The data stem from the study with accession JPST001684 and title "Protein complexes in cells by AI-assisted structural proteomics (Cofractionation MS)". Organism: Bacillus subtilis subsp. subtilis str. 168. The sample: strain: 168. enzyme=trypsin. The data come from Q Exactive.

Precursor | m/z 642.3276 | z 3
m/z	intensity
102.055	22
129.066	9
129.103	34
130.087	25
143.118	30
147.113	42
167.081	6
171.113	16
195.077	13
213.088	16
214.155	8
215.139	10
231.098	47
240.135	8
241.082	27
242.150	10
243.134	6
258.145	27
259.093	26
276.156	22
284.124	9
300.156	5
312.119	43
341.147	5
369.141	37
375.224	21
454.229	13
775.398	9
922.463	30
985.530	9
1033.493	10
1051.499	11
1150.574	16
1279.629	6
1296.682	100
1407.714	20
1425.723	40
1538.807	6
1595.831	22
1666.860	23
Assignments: a1+ (102.055), internal-AG (129.066), y1-H2O+ (129.103), y1-NH3+ (130.087), internal-GI-CO (143.118), y1+ (147.113), internal-GI (171.113), internal-IE-CO (215.139), a2+ (231.098), b2-H2O+ (241.082), internal-AGI (242.150), internal-IE (243.134), y2-H2O+ (258.145), b2+ (259.093), y2+ (276.156), internal-GIE (300.156), b3-H2O+ (312.119), b4-H2O+ (369.141), y3+ (375.224), y8+ (985.530), y11+ (1296.682), y12-H2O+ (1407.714), y12+ (1425.723), y13+ (1538.807), y14+ (1595.831), y15+ (1666.860)
Ranked matches: {"EEAGIEPVDRPEIDVEK": 0.90}
Modifications: none | Formula: C82H133N21O32 | Precursor error: +9.6 ppm | Share of listed intensity explained: 81% | Cleavages seen: 9 of 16 | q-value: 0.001 | Protein: Trigger factor (tig, P80698) | Protein's organism: Bacillus subtilis | Specificity: one end was not made by the enzyme | Stretches of unproven order: P7-D9, R10-D14